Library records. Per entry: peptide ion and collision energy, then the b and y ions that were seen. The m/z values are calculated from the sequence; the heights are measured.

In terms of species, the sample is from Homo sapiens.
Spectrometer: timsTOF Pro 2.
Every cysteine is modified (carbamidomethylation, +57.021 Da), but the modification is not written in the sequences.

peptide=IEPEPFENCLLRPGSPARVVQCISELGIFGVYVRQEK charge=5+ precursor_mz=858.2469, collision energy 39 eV
243.134 ... 39 b2, 461.261 ... 51 y7²⁺, 469.229 ... 32 b4, 489.772 ... 70 y8²⁺, 563.306 ... 28 y9²⁺, 659.383 ... 34 y5
822.447 ... 36 y6, 870.425 ... 37 b15²⁺, 921.515 ... 21 y7, 954.470 ... 4 b17²⁺, 956.436 ... 22 b8, 978.537 ... 26 y8
1013.525 ... 100 y17²⁺, 1063.059 ... 43 y18²⁺, 1112.593 ... 51 y19²⁺, 1116.467 ... 46 b9, 1125.605 ... 30 y9, 1131.589 ... 50 b20²⁺
1195.618 ... 29 b21²⁺, 1274.689 ... 41 y22²⁺, 1275.633 ... 36 b22²⁺, 1408.795 ... 19 y12

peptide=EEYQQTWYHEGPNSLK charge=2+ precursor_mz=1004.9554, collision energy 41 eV
550.214 ... 63 b4, 779.321 ... 40 b6, 881.448 ... 100 y8, 965.400 ... 58 b7, 1044.511 ... 55 y9

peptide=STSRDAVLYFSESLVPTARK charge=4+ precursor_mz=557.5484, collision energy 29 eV
286.679 ... 29 y5²⁺, 415.722 ... 39 b8²⁺, 432.220 ... 27 b4, 436.272 ... 6 y8²⁺, 475.299 ... 18 y4, 497.254 ... 18 b9²⁺
544.309 ... 26 y10²⁺, 547.247 ... 28 b5, 572.352 ... 44 y5, 614.304 ... 30 b11²⁺, 617.843 ... 27 y11²⁺, 618.284 ... 46 b6
671.420 ... 30 y6, 699.375 ... 10 y12²⁺, 717.353 ... 100 b7, 722.341 ... 29 b13²⁺, 755.917 ... 29 y13²⁺, 784.504 ... 23 y7
830.437 ... 57 b8, 871.536 ... 23 y8, 993.500 ... 25 b9, 1000.579 ... 22 y9, 1070.573 ... 17 y19²⁺, 1087.611 ... 16 y10
1140.568 ... 11 b10, 1227.600 ... 9 b11, 1234.679 ... 7 y11

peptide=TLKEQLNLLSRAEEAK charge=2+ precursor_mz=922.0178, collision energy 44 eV
600.335 ... 25 b5, 703.373 ... 41 y6, 713.419 ... 21 b6, 790.405 ... 47 y7, 903.489 ... 92 y8, 1130.616 ... 100 y10
1243.700 ... 45 y11, 1500.802 ... 55 y13, 1625.886 ... 50 b14

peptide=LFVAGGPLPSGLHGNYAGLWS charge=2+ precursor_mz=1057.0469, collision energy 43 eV
360.228 ... 61 b3, 431.265 ... 75 b4, 462.235 ... 76 y4, 533.272 ... 94 y5, 545.308 ... 65 b6, 642.361 ... 66 b7
755.445 ... 35 b8, 810.378 ... 37 y7, 867.400 ... 100 y8, 939.530 ... 73 b10, 1261.596 ... 27 y12, 1358.649 ... 37 y13
1471.733 ... 61 y14

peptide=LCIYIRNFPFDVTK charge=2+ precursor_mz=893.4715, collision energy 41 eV
274.122 ... 91 b2, 347.229 ... 92 y3, 387.206 ... 72 b3, 550.269 ... 75 b4, 663.353 ... 76 b5, 706.377 ... 100 y6
933.497 ... 67 b7, 967.488 ... 70 y8, 1080.566 ... 64 b8, 1324.687 ... 84 b10, 1538.782 ... 54 b12